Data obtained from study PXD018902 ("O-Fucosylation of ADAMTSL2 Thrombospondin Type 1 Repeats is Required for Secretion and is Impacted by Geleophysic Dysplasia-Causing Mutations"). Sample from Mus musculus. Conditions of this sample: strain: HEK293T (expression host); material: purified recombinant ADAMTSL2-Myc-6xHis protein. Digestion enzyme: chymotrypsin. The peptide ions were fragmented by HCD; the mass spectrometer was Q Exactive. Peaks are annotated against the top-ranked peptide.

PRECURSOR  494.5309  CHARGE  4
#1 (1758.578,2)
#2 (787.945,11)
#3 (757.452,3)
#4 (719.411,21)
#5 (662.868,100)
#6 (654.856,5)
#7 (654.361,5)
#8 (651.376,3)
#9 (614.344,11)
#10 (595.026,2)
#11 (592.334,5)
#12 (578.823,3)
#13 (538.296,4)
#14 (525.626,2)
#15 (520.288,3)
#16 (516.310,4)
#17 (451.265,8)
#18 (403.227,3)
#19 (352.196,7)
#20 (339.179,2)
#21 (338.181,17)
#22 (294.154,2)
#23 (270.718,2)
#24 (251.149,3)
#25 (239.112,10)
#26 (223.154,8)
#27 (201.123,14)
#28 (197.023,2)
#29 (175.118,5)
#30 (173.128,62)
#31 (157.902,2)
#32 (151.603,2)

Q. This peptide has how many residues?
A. It has 18 residues.

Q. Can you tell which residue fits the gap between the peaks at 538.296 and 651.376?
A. Taking the difference yields 113.080, in agreement with leucine or isoleucine (L/I), residue mass 113.084.

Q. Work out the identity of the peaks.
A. 175.118: y1 +R | 403.227: y3 +VE | 516.310: y4 +I | 757.452: y6 +IQ | 578.823: y10++ | 614.344: y11++ +A | 662.868: y12++ +P | 719.411: y13++ +I | 787.945: y14++ +H | 525.626: y14+++ | 592.334: y16+++ +VT | 201.123: b2 +SL | 538.296: b5 +VTH | 651.376: b6 +I | 654.361: y12-NH3++ | 520.288: b5-H2O | 173.128: a2 | 223.154: internal HI-CO | 239.112: internal TH | 251.149: internal HI | 338.181: internal VTH | 352.196: internal THI | 451.265: internal LVTH

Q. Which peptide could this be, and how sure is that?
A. SLVTHIPAGARDIQIVER (confident, 99%)

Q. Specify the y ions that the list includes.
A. y1, y3, y4, y6, y10, y11, y12, y13, y14 and y16.

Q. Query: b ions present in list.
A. b2, b5 and b6.

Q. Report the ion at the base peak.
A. m/z 662.868 is y12++: the last 12 residues (PAGARDIQIVER), charge 2+.

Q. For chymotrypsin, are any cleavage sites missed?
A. The sequence shows 1: after L2.